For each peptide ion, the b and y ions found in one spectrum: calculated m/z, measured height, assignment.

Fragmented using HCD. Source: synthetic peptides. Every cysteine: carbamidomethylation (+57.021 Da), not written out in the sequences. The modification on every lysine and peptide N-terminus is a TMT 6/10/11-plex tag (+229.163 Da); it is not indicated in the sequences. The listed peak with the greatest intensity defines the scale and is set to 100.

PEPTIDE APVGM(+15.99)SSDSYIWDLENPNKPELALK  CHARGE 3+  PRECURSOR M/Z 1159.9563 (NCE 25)
mz=301.2073 int=68 b1+; mz=376.2757 int=42 y1+;
mz=489.3598 int=14 y2+; mz=497.3285 int=18 b3+;
mz=560.3969 int=10 y3+; mz=628.9208 int=13 y7++;
mz=673.4810 int=9 y4+; mz=701.3854 int=11 b5+;
mz=734.4686 int=100 y9++; mz=791.4901 int=66 y10++;
mz=899.5764 int=64 y6+; mz=912.5534 int=98 y12++;
mz=970.0668 int=13 y13++; mz=990.4764 int=27 b8+;
mz=1063.1066 int=19 y14++; mz=1240.5718 int=14 b10+;
mz=1244.6963 int=40 y17++; mz=1290.1462 int=54 b19++;
mz=1353.6558 int=17 b11+; mz=1467.9299 int=18 y9+;
mz=1589.3308 int=20 y24++; mz=1654.7621 int=13 b13+

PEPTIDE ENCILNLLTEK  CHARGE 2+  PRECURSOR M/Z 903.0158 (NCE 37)
mz=359.2128 int=51 b1+; mz=376.2757 int=83 y1+;
mz=473.2557 int=32 b2+; mz=505.3183 int=44 y2+;
mz=606.3660 int=76 y3+; mz=633.2864 int=88 b3+;
mz=719.4501 int=61 y4+; mz=746.3704 int=79 b4+;
mz=832.5341 int=34 y5+; mz=859.4545 int=69 b5+;
mz=946.5771 int=52 y6+; mz=973.4974 int=100 b6+;
mz=1059.6611 int=49 y7+; mz=1086.5815 int=63 b7+;
mz=1172.7452 int=12 y8+; mz=1199.6655 int=38 b8+;
mz=1300.7133 int=11 b9+; mz=1332.7759 int=9 y9+;
mz=1429.7559 int=16 b10+; mz=1446.8187 int=16 y10+

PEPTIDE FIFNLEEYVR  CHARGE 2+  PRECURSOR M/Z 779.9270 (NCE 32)
mz=175.1190 int=100 y1+; mz=377.2386 int=100 b1+;
mz=437.2507 int=60 y3+; mz=490.3227 int=60 b2+;
mz=566.2933 int=60 y4+; mz=637.3911 int=40 b3+;
mz=751.4340 int=60 b4+; mz=864.5181 int=40 b5+;
mz=922.4629 int=20 y7+; mz=993.5607 int=60 b6+;
mz=1069.5312 int=60 y8+; mz=1122.6033 int=60 b7+;
mz=1182.6154 int=60 y9+; mz=1285.6666 int=20 b8+

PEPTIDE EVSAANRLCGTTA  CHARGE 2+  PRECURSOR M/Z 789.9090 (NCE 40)
mz=191.1026 int=13 y2+; mz=359.2128 int=100 b1+;
mz=458.2812 int=36 b2+; mz=479.2694 int=18 b7++;
mz=509.2024 int=3 y5+; mz=545.3132 int=36 b3+;
mz=615.8267 int=3 b9++; mz=616.3503 int=57 b4+;
mz=644.3375 int=8 b10++; mz=687.3875 int=50 b5+;
mz=694.8613 int=3 b11++; mz=745.3851 int=6 b12++;
mz=778.3876 int=7 y7+; mz=801.4304 int=24 b6+;
mz=892.4305 int=8 y8+; mz=957.5315 int=3 b7+;
mz=963.4677 int=15 y9+; mz=1034.5048 int=16 y10+;
mz=1121.5367 int=48 y11+; mz=1220.6052 int=51 y12+

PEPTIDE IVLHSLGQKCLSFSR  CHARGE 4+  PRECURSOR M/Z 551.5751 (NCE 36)
mz=175.1190 int=22 y1+; mz=262.1510 int=2 y2+;
mz=343.2543 int=17 b1+; mz=346.7365 int=30 b4++;
mz=390.2525 int=33 b5++; mz=409.2194 int=3 y3+;
mz=442.3227 int=44 b2+; mz=446.7945 int=2 b6++;
mz=475.3052 int=6 b7++; mz=478.9781 int=4 b9+++;
mz=496.2514 int=9 y4+; mz=532.3217 int=4 b10+++;
mz=539.3345 int=9 b8++; mz=550.2979 int=7 y12+++;
mz=555.4067 int=100 b3+; mz=563.8157 int=8 y7++;
mz=609.3355 int=6 y5+; mz=627.8450 int=12 y8++;
mz=656.3557 int=83 y9++; mz=677.0605 int=7 b14+++;
mz=692.4656 int=4 b4+; mz=712.8977 int=47 y10++;
mz=756.4137 int=89 y11++; mz=769.3661 int=8 y6+;
mz=779.4977 int=3 b5+; mz=824.9432 int=7 y12++;
mz=881.4852 int=3 y13++

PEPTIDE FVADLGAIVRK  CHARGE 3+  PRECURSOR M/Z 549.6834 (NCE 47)
mz=266.6920 int=3 y2++; mz=316.2263 int=4 y3++;
mz=372.7683 int=4 y4++; mz=376.2757 int=81 y1+;
mz=377.2386 int=77 b1+; mz=408.2869 int=3 y5++;
mz=436.7976 int=5 y6++; mz=476.3070 int=40 b2+;
mz=493.3396 int=57 y7++; mz=532.3768 int=4 y2+;
mz=547.3442 int=22 b3+; mz=550.8531 int=4 y8++;
mz=586.3716 int=7 y9++; mz=631.4453 int=3 y3+;
mz=635.9059 int=10 y10++; mz=662.3711 int=100 b4+;
mz=744.5293 int=2 y4+; mz=775.4551 int=10 b5+;
mz=815.5665 int=1 y5+; mz=832.4766 int=37 b6+;
mz=872.5879 int=11 y6+; mz=903.5137 int=20 b7+;
mz=985.6720 int=12 y7+; mz=1016.5978 int=5 b8+;
mz=1100.6989 int=8 y8+; mz=1115.6663 int=5 b9+;
mz=1171.7361 int=10 y9+; mz=1270.8044 int=3 y10+

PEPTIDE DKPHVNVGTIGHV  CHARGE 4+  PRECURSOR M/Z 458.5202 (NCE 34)
mz=255.1452 int=13 y2+; mz=312.1666 int=13 y3+;
mz=312.8604 int=17 b4+++; mz=345.1971 int=10 b1+;
mz=345.8832 int=6 b5+++; mz=351.7312 int=26 b2++;
mz=383.8976 int=33 b6+++; mz=400.2575 int=26 b3++;
mz=416.9203 int=5 b7+++; mz=425.2507 int=5 y4+;
mz=435.9275 int=9 b8+++; mz=468.7870 int=100 b4++;
mz=469.6100 int=3 b9+++; mz=518.3212 int=10 b5++;
mz=526.2984 int=4 y5+; mz=565.3093 int=5 y11++;
mz=575.3427 int=14 b6++; mz=583.3198 int=11 y6+;
mz=624.8769 int=2 b7++; mz=653.3876 int=5 b8++;
mz=682.3882 int=4 y7+; mz=702.4550 int=1 b2+;
mz=703.9114 int=6 b9++; mz=788.9642 int=1 b11++;
mz=796.4312 int=3 y8+

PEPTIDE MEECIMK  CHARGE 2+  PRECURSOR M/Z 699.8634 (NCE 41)
mz=361.2107 int=71 b1+; mz=376.2757 int=100 y1+;
mz=490.2533 int=73 b2+; mz=507.3162 int=78 y2+;
mz=619.2959 int=61 b3+; mz=620.4003 int=24 y3+;
mz=779.3265 int=95 b4+; mz=780.4309 int=16 y4+;
mz=892.4106 int=33 b5+; mz=909.4735 int=14 y5+;
mz=1023.4510 int=14 b6+; mz=1038.5161 int=14 y6+

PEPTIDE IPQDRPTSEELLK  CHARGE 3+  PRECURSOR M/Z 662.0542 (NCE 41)
mz=343.2543 int=100 b1+; mz=376.2757 int=61 y1+;
mz=420.2505 int=12 b5++; mz=440.3070 int=2 b2+;
mz=489.3598 int=37 y2+; mz=519.3007 int=1 b7++;
mz=568.3656 int=10 b3+; mz=573.3344 int=2 y8++;
mz=602.4438 int=22 y3+; mz=627.3380 int=6 b9++;
mz=651.3849 int=22 y9++; mz=683.3926 int=21 b4+;
mz=691.8593 int=17 b10++; mz=708.8984 int=2 y10++;
mz=731.4865 int=13 y4+; mz=748.4013 int=5 b11++;
mz=772.9277 int=2 y11++; mz=804.9434 int=3 b12++;
mz=821.4541 int=54 y12++; mz=860.5291 int=6 y5+;
mz=947.5611 int=8 y6+; mz=1048.6088 int=4 y7+;
mz=1145.6615 int=18 y8+; mz=1382.7113 int=3 b10+

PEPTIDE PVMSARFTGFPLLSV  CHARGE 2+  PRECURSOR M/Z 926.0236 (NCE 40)
mz=118.0863 int=8 y1+; mz=205.1183 int=45 y2+;
mz=318.2024 int=8 y3+; mz=426.2914 int=58 b2+;
mz=528.3392 int=11 y5+; mz=557.3318 int=42 b3+;
mz=588.8235 int=28 b9++; mz=644.3639 int=29 b4+;
mz=662.3577 int=88 b10++; mz=710.8841 int=100 b11++;
mz=715.4010 int=33 b5+; mz=732.4291 int=15 y7+;
mz=767.4261 int=69 b12++; mz=823.9681 int=18 b13++;
mz=867.4841 int=7 b14++; mz=871.5021 int=6 b6+;
mz=1176.6396 int=12 b9+; mz=1207.6833 int=6 y11+;
mz=1294.7155 int=12 y12+; mz=1323.7081 int=29 b10+;
mz=1425.7559 int=17 y13+; mz=1533.8450 int=5 b12+